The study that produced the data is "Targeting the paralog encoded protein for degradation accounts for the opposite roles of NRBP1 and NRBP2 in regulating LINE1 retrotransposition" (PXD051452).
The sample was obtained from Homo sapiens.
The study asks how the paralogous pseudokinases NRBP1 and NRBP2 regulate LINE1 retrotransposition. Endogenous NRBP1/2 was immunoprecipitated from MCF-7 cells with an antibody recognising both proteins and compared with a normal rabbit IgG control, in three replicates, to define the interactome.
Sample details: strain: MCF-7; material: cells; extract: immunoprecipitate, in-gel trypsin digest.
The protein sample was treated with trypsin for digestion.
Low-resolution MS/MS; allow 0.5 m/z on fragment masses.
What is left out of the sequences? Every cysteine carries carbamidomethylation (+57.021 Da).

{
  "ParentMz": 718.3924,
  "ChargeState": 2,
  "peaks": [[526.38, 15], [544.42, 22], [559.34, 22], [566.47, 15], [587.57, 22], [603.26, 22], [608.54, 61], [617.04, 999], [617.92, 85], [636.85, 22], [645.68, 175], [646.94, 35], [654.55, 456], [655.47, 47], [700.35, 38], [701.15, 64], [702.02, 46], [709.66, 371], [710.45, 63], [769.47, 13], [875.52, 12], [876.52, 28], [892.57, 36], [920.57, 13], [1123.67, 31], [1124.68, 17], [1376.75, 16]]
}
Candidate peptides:
#1 RRPE(me)NPKPQDGK: 0.85
#2 something else: 0.15
Modifications: methylation on E4
Precursor mass error: +0.8 ppm
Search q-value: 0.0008
Protein match: Y-box-binding protein 1 (YBX1, P67809)
Protein positions: 290-301
Species: Homo sapiens
Observed mass: 1434.770 Da
Order taken from the database: P3-K7, P8-Q9
Fragment assignments: y5-H2O 526.38, y5 544.42, b9 2+ 559.34, b10 2+ 617.04, b11 2+ 645.68, p-H2O 2+ 709.66, b7-NH3 875.52, b7 892.57, y10 1123.67, y10 iso1 1124.68